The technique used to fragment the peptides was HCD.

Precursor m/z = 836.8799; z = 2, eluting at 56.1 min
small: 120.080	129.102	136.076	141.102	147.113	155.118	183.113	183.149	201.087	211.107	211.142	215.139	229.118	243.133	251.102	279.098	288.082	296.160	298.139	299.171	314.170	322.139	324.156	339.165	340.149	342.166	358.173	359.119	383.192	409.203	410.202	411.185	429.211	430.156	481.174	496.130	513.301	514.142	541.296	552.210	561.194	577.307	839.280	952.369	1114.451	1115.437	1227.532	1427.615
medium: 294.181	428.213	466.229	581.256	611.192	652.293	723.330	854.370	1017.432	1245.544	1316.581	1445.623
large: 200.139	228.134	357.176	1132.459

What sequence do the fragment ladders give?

Precursor neutral mass is 1671.745 Da (m/z 836.8799, charge state 2+).

For the y series, read from the C-terminus and start from water plus a proton (19.018):
y1 147.113: +128.095 = K
y2 294.181: +147.068 = F
y3 409.203: +115.022 = D
y4 466.229: +57.026 = G
y5 581.256: +115.027 = D
y6 652.293: +71.037 = A
y7 723.330: +71.037 = A
y8 854.370: +131.040 = M
y9 1017.432: +163.062 = Y
y10 1132.459: +115.027 = tentatively D
y11 1245.544: +113.085 = L/I
y12 1316.581: +71.037 = A
y13 1445.623: +129.042 = E
From the end of the y ladder to the whole peptide (MH+): 227.13 = tentatively A + R, or L/I + N, or Q + V, order unknown

b fragments, read from the N-terminus, starting with one proton (1.007):
b2 228.134: +227.127 = tentatively A + R, or L/I + N, or Q + V, order unknown
b3 357.176: +129.042 = E
b4 428.213: +71.037 = A
b5 541.296: +113.083 = L/I

These steps get as far as [227.127 Da]EAL[115.027 Da]YMAADGDFK, leaving the gaps open. Mass does not tell L from I, so L stands for either.

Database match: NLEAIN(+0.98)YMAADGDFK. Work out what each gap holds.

NL accounts for the 227.127 gap (calc. 227.127).
N(+0.98) accounts for the 115.027 gap (calc. 115.027).
Its calculated mass is 1671.745 Da, and the precursor gives 1671.745.

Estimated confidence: 0.99
Fragment ions:
* 120.08 = Imm-F
* 129.10 = y1-18
* 136.08 = Imm-Y
* 147.11 = y1
* 200.14 = a2
* 201.09 = EA internal
* 211.11 = b2-17
* 215.14 = LE-28 internal
* 228.13 = b2
* 229.12 = IN(+0.98) internal
* 243.13 = LE internal
* 251.10 = N(+0.98)Y-28 internal
* 279.10 = N(+0.98)Y internal
* 288.08 = DGD internal
* 294.18 = y2
* 296.16 = LEA-18 internal
* 314.17 = LEA internal
* 339.17 = b3-18
* 340.15 = b3-17
* 357.18 = b3
* 359.12 = ADGD internal
* 409.20 = y3
* 410.20 = b4-18
* 411.19 = b4-17
* 428.21 = b4
* 466.23 = y4
* 481.17 = N(+0.98)YMA internal
* 513.30 = a5
* 541.30 = b5
* 581.26 = y5
* 652.29 = y6
* 723.33 = y7
* 854.37 = y8
* 1017.43 = y9
* 1114.45 = y10-18
* 1115.44 = y10-17
* 1132.46 = y10
* 1227.53 = y11-18
* 1245.54 = y11
* 1316.58 = y12
* 1427.62 = y13-18
* 1445.62 = y13